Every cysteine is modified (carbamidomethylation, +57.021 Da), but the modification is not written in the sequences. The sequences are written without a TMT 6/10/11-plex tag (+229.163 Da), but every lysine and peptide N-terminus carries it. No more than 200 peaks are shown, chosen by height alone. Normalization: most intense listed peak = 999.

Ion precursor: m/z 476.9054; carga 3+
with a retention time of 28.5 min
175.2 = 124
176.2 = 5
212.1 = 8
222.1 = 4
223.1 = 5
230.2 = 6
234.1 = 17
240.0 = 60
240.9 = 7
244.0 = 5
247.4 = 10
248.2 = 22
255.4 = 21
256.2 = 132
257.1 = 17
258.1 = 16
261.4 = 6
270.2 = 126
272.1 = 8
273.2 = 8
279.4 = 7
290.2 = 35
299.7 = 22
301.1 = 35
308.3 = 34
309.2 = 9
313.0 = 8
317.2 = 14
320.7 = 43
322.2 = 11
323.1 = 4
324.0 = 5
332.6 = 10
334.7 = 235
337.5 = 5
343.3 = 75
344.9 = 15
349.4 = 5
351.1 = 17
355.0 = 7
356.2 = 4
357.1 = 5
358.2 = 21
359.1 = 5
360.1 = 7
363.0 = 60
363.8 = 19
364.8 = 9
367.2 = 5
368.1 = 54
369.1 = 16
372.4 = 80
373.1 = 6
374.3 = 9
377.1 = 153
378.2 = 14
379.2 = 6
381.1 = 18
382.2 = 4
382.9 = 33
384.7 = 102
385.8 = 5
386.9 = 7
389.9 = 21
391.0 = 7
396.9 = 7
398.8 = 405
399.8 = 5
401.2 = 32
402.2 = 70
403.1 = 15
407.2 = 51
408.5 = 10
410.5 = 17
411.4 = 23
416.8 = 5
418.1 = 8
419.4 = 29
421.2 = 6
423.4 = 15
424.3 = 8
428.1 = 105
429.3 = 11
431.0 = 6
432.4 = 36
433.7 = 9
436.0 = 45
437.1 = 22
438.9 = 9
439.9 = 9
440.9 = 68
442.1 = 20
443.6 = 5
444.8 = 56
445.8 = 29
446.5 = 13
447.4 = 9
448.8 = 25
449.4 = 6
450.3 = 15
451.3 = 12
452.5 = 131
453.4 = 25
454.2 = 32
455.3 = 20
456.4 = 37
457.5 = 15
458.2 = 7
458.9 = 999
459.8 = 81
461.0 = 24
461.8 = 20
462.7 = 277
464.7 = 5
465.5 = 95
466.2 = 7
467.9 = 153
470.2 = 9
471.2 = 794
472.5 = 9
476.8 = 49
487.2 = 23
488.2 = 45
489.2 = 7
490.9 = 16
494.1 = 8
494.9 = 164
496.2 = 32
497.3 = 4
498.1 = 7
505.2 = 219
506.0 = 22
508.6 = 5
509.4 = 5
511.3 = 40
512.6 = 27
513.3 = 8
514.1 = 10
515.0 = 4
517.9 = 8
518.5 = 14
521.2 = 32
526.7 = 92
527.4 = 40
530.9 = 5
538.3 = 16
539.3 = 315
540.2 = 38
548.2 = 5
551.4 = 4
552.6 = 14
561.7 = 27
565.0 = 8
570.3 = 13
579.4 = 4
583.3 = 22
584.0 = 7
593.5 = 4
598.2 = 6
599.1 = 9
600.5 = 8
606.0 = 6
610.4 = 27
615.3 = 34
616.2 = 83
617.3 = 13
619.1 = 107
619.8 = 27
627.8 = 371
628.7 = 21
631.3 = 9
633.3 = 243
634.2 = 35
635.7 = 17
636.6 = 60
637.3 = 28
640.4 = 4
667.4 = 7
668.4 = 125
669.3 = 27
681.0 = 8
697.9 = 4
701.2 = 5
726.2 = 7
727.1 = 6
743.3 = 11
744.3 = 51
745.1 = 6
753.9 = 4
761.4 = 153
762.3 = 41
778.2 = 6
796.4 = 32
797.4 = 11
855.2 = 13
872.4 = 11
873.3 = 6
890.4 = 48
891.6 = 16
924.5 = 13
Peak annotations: 175.2 y1 +R; 290.2 y2 +D; 377.1 y3 +S; 505.2 y4 +Q; 633.3 y5 +Q; 761.4 y6 +Q; 890.4 y7 +E; 301.1 b1 +A; 402.2 b2 +T; 539.3 b3 +H; 270.2 b3(2+); 668.4 b4 +E; 334.7 b4(2+); 796.4 b5 +Q; 398.8 b5(2+); 462.7 b6(2+) +Q; 526.7 b7(2+) +Q; 627.8 b9(2+) +SD; 487.2 y4-H2O; 488.2 y4-NH3; 616.2 y5-NH3; 511.3 a3; 471.2 precursor-H2O(3+); 378.2 y3 M+1; 403.1 b2 M+1; 489.2 y4-NH3 M+1; 506.0 y4 M+1; 540.2 b3 M+1; 617.3 y5-NH3 M+1; 634.2 y5 M+1; 669.3 b4 M+1; 762.3 y6 M+1; 797.4 b5 M+1
Suggested sequence: ATHEQQQSDR
Posterior probability: 0.99
Modified residues: only the fixed ones
Elemental formula: C54[13C]4H94N19[15N]O22
Explained intensity: 48%
Bonds covered: 9 of 9
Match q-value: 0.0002
Organism: Rattus norvegicus
Measured neutral mass: 1427.694 Da

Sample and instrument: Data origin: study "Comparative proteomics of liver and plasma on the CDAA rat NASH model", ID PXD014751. The sample originates from Rattus norvegicus. Recorded for this sample: strain: Han Wistar (RjHan:WI); time: 12 weeks on diet; diet: CDAA and CSAA animals mixed in one TMT plex. The proteins underwent trypsin digestion. Fragmentation was carried out by CID, with Orbitrap Fusion Lumos as the instrument. Fragment masses are of low resolution, good to about 0.5 m/z.